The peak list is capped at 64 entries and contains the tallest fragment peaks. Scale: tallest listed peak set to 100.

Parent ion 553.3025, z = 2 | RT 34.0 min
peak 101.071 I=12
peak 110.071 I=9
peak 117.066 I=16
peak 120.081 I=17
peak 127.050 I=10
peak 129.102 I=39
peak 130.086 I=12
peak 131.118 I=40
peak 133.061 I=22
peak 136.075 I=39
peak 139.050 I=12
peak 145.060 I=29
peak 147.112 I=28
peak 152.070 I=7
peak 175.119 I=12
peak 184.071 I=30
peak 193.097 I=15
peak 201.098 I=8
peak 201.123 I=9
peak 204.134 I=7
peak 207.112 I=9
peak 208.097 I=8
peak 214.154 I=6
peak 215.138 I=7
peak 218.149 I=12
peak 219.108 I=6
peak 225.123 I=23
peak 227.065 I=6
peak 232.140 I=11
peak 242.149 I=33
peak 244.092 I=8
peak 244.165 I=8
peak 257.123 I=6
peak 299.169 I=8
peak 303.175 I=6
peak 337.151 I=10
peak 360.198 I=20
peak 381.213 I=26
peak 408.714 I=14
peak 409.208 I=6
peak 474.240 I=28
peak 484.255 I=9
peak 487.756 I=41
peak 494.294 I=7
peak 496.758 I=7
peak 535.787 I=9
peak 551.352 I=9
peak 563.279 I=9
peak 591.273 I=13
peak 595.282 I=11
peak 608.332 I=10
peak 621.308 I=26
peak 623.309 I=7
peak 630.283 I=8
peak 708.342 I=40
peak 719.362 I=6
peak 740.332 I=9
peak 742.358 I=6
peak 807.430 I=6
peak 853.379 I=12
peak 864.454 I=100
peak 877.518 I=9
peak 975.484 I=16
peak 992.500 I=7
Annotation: {"y1 +K": 147.112, "y2 +A": 218.149, "y3 +Y": 381.213, "y4 +I": 494.294, "y5 +N": 608.332, "y7 +AQ": 807.430, "y8 +G": 864.454, "y9 +Q": 992.500, "y9++": 496.758, "b2 +IQ": 242.149, "b3 +G": 299.169, "y1-H2O": 129.102, "y1-NH3": 130.086, "y2-NH3": 201.123, "y6-NH3": 719.362, "y9-NH3": 975.484, "b2-NH3": 225.123, "b6-NH3": 595.282, "a2": 214.154, "int(QGA)": 257.123, "Q immonium": 101.071, "Y immonium": 136.075}
ID: IQGAQNIYAK (almost certain, 99%)
Modifications: none
Molecular formula: C49H80N14O15
Calculated mass: 1104.5928 Da
Error: -2.1 ppm
Backbone bonds with an ion: 8 of 9
Precursor neutral mass: 1104.590 Da

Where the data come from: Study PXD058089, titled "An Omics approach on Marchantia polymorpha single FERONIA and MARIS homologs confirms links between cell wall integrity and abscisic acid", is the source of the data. The sample was obtained from Marchantia polymorpha. Experimental condition: run type: fraction series; material: thallus with rhizoids; pooled conditions: Tak-1, Tak-2, Mpfer-1, Mpmri-1; extract: strong cation exchange fractionation; fraction: SCX fraction 7. The proteins had been digested by trypsin. Instrument: Q Exactive Plus (fragmentation by HCD).